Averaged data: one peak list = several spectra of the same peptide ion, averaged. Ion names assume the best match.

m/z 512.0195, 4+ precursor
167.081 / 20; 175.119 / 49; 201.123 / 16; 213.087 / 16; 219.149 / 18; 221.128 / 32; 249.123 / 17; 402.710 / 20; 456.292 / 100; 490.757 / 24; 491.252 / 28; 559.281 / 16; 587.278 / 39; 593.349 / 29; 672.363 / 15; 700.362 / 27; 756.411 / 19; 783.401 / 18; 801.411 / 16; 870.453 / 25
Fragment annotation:
175.12  y1 +R
456.29  y4 +PAL
593.35  y5 +H
756.41  y6 +Y
870.45  y7 +N
587.28  b5
700.36  b6 +L
801.41  b7 +T
491.25  y8-NH3++
213.09  b2-H2O
783.40  b7-H2O
559.28  a5
672.36  a6
221.13  int TF-CO
249.12  int TF
Proposed sequence: TEREALTFVQNYHPALR (confident, 99%)
Calculated mass: 2044.0490 Da; Bonds covered: 8 of 16; Organism: Escherichia coli; Order not shown by the fragments: T1-A5, F8-Q10, P14-L16

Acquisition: The origin of the sample is Escherichia coli. The experiment used HCD for fragmentation.